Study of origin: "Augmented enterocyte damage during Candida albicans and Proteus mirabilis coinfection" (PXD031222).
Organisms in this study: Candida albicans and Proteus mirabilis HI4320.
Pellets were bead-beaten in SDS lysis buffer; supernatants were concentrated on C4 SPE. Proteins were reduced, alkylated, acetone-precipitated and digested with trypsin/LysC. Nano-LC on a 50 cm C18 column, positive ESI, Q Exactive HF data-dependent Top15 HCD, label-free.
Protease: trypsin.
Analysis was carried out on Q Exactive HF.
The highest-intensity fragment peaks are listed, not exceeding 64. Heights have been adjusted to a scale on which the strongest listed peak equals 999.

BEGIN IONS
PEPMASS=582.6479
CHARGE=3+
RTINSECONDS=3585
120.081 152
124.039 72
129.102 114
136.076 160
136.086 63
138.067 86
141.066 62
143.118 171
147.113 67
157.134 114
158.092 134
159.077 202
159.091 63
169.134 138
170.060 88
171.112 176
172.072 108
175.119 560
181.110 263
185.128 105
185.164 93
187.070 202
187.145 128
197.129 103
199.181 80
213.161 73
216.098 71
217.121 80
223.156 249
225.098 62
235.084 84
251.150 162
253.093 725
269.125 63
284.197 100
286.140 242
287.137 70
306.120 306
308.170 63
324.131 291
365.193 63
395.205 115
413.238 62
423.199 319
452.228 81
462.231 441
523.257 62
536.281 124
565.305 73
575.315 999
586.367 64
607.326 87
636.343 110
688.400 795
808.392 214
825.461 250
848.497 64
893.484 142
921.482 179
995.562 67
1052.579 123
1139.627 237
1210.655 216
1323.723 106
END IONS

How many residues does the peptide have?
The peptide is 17 residues long.

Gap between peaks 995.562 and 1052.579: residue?
Observed 57.017, residue mass 57.021, matched to glycine (G).

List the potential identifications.
HDAVLASGGLHIIGTER 0.99

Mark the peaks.
141.066 -> int(AS-H2O) | 143.118 -> int(AV-CO) | 157.134 -> int(LA-CO) | 158.092 -> y1-NH3 | 159.077 -> int(AS) | 171.112 -> int(AV) | 175.119 -> y1 | 185.128 -> int(LA) | 185.164 -> int(VL-CO) | 187.070 -> int(DA) | 213.161 -> int(VL) | 216.098 -> int(ASG) | 223.156 -> int(LH-CO) | 225.098 -> a2 | 235.084 -> b2-H2O | 251.150 -> int(LH) | 253.093 -> b2 | 284.197 -> int(AVL) | 286.140 -> int(DAV) | 287.137 -> y2-NH3 | 306.120 -> b3-H2O | 308.170 -> int(GLH) | 324.131 -> b3 | 365.193 -> int(GGLH) | 395.205 -> a4 | 413.238 -> y7 2+ | 423.199 -> b4 | 462.231 -> y4 | 536.281 -> b5 | 575.315 -> y5 | 607.326 -> b6 | 688.400 -> y6 | 808.392 -> b9 | 825.461 -> y7 | 893.484 -> a10 | 921.482 -> b10 | 995.562 -> y9 | 1052.579 -> y10 | 1139.627 -> y11 | 1210.655 -> y12

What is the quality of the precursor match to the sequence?
Taking 582.6480 as the calculated m/z, the error equals -0.1 ppm.

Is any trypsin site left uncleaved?
None present.